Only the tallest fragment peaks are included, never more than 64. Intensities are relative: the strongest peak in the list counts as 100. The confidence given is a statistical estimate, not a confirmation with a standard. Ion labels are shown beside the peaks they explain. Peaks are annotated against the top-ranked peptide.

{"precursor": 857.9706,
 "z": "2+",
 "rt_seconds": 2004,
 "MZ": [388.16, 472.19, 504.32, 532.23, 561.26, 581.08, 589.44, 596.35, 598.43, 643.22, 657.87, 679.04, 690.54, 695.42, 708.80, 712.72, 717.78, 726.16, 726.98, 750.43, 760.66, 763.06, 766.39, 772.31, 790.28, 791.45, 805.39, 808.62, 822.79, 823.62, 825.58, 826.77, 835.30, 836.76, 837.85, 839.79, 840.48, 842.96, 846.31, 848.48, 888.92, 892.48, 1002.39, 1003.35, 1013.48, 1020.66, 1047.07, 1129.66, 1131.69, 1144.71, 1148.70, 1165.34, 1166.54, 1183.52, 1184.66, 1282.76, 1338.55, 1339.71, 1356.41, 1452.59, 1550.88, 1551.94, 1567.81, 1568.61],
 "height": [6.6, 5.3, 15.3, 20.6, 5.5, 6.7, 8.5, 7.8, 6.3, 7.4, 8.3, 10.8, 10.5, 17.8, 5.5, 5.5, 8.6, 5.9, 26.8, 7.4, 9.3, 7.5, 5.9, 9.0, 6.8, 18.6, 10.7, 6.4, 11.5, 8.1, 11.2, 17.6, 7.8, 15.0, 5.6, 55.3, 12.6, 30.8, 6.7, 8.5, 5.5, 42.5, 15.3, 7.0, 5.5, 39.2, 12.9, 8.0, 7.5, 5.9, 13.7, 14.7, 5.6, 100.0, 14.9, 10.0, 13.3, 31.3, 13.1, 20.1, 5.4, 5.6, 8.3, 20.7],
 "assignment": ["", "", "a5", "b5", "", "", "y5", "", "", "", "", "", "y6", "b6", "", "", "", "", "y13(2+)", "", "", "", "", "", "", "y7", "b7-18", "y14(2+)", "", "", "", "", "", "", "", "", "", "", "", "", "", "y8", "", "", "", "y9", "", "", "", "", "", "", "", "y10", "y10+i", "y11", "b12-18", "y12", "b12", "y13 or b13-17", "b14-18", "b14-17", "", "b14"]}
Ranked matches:
1. VYLGVYQTTTTELVK, 99%
Mods: none; Elemental formula: C79H127N17O25; Monoisotopic mass: 1713.9189 Da; Matched intensity: 51%; Backbone bonds with an ion: 12 of 14; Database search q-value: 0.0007; Protein match: Eukaryotic translation initiation factor 3 subunit L (Tb10.70.2570, Q38BD7); Position in protein: 377-391; Protein's organism: Trypanosoma brucei

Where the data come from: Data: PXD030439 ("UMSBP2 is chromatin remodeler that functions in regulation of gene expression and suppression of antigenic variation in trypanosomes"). The material is from Trypanosoma brucei. Experimental condition: material: cell lysate; treatment: affinity pull-down with TbUMSBP2 bait; extract: high-salt eluate, SDS-PAGE gel band, tryptic digest. Proteolysis was carried out with trypsin. MS/MS on LTQ Orbitrap, fragmentation by CID. MS2 resolution: low (0.5 m/z tolerance).